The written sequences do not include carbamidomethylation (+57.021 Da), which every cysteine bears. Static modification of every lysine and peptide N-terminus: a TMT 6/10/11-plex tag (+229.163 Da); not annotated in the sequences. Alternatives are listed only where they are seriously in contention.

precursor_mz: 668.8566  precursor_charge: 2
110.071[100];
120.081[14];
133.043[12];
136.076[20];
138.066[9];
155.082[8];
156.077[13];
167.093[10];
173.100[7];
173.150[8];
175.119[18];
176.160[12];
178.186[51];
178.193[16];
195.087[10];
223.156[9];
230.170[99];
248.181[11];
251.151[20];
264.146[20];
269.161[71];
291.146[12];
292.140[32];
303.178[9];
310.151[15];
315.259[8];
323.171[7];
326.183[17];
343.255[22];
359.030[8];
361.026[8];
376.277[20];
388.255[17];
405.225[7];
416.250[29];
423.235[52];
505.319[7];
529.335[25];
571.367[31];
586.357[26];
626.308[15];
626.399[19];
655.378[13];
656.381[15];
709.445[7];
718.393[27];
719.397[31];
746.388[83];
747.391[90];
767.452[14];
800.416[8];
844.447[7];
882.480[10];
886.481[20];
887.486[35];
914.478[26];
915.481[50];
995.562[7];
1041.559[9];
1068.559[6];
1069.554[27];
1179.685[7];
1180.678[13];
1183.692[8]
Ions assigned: immonium H at 110.07 | whole tag at 230.17 | b4 at 746.39 | y2 at 269.16 | y4 at 423.24 | int PGH at 292.14 | b1 at 416.25 | a4 at 718.39 | b3 at 586.36 | b6 at 914.48 | b2 at 529.34 | a6 at 886.48 | y2-H2O at 251.15 | a1 at 388.26 | y3 at 326.18 | immonium C(cam) at 133.04 | y4-H2O at 405.23 | int PAPG at 323.17 | b8 at 1068.56
ID: WLGCPAPGHL
Reliability: almost certain
Mods: only the fixed ones
Monoisotopic mass: 1335.6961 Da
Precursor mass error: +1.9 ppm
Explained intensity: 47%
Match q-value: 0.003
Source protein: Vitronectin (VTN, P04004)
Protein positions: 469-478
Cleavage: one end was not made by the enzyme
Order not fixed by the main ion series: P5-A6, H9-L10

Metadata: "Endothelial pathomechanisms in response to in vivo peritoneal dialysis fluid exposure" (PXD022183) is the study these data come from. Species of origin: Homo sapiens. The proteins underwent trypsin digestion. Acquisition details: instrument Q Exactive, fragmentation HCD.